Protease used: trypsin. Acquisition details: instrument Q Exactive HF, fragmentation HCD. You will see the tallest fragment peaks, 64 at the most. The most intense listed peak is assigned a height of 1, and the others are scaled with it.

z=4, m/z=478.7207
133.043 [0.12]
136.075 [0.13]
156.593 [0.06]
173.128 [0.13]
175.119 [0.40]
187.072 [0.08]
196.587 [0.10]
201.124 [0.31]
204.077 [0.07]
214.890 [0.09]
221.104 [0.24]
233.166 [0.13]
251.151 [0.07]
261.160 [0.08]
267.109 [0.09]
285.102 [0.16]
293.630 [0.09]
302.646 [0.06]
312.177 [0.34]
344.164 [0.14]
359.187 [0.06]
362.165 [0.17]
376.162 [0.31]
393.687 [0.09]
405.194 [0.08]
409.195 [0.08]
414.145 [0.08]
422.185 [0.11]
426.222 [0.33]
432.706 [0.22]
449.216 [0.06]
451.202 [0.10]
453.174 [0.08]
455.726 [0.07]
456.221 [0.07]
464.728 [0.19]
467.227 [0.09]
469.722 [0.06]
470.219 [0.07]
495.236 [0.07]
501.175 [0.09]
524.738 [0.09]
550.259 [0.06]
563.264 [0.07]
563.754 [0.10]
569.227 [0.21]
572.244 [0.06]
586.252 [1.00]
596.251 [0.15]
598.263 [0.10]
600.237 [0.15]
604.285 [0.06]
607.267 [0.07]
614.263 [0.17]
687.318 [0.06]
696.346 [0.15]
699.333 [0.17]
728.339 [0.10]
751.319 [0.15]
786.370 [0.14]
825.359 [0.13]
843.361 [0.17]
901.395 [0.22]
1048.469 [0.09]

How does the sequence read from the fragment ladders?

Precursor m/z 478.7207 at 4+ works out to 1910.854 Da neutral mass.

y series, read from the C-terminus, starting from water plus a proton (19.018):
y1 175.119: +156.101 = R
y2 312.177: +137.058 = H
y3 426.222: +114.045 = N
y4 586.252: +160.030 = C(+57.02)
y5 699.333: +113.081 = L/I
y6 786.370: +87.037 = S
y7 901.395: +115.025 = tentatively D
y8 1048.469: +147.074 = F
Remaining mass between the last y ion and MH+: 863.39 = a gap, not read here

b ions in order from the N-terminus, measured from a proton (1.007):
b2 285.102: +284.095 = a gap consistent with H + M(+15.99)
b3 414.145: +129.043 = E
b4 501.175: +87.030 = S
b5 614.263: +113.088 = L/I
b6 751.319: +137.056 = H

The complement of y 1048.469 lies 113.08 from b 751.319: L/I

These singly charged ions give only part of the sequence: <284.095>ESLHLF<115.025>SLC[+57.0215]NHR. I and L are not distinguished.

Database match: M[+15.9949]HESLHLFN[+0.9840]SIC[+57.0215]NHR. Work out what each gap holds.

284.095 Da is M[+15.9949]H, whose residues add up to 284.094.
115.025 Da is N[+0.9840], whose residues add up to 115.027.
Peptide mass: 1910.852 Da (calculated).

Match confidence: 95%
Peak identities: 133.043 is imm(C(cam)); 156.593 is y2^2; 173.128 is int. SL-CO; 175.119 is y1; 201.124 is int. SL; 221.104 is b2-CH4SO; 233.166 is int. LF-CO; 251.151 is int. LH; 261.160 is int. LF; 267.109 is int. HE; 285.102 is b2; 293.630 is y4^2; 312.177 is y2; 376.162 is b6^2; 393.687 is y6^2; 409.195 is y3-NH3; 414.145 is b3; 426.222 is y3; 432.706 is b7^2; 451.202 is y7^2; 467.227 is int. HESL; 501.175 is b4; 524.738 is y8^2; 550.259 is b5-CH4SO; 563.754 is b9^2; 569.227 is y4-NH3; 586.252 is y4; 596.251 is b5-H2O; 598.263 is b10-H2O^2; 607.267 is b10^2; 614.263 is b5; 687.318 is b6-CH4SO; 699.333 is y5; 751.319 is b6; 786.370 is y6; 901.395 is y7; 1048.469 is y8